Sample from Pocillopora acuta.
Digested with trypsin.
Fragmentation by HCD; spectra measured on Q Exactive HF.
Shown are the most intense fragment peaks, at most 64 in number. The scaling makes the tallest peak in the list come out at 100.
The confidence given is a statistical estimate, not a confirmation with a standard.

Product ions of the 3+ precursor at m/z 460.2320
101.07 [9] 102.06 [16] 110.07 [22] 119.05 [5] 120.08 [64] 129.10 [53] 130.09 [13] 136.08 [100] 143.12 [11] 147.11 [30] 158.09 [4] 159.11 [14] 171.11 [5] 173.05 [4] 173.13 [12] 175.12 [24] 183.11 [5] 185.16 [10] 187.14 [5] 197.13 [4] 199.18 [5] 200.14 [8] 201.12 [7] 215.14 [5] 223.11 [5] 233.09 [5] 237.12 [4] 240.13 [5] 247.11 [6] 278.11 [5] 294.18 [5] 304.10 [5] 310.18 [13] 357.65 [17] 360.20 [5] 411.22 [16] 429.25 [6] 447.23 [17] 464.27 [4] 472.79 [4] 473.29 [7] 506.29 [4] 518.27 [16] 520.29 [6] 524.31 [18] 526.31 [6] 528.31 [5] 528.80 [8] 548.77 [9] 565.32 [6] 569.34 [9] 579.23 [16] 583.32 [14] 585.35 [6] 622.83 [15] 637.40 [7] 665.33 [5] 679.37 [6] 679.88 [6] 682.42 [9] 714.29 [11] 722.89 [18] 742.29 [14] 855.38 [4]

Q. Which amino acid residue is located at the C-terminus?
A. Lysine (K)

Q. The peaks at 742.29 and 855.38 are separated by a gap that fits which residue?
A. gap=113.09; residue=leucine or isoleucine (L/I); residue mass=113.08

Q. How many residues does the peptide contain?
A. Residue count: 10.

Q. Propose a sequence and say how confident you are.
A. FRDC(cam)YLITYK
How sure: near certain, 99%
Runners-up: -

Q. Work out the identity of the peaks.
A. {"y1+": 147.11, "y2+": 310.18, "y3+": 411.22, "y4+": 524.31, "y5+": 637.40, "b4+": 579.23, "b5+": 742.29, "b6+": 855.38, "y1-H2O+": 129.10, "y1-NH3+": 130.09, "y4-H2O+": 506.29, "imm. F": 120.08, "imm. Y": 136.08}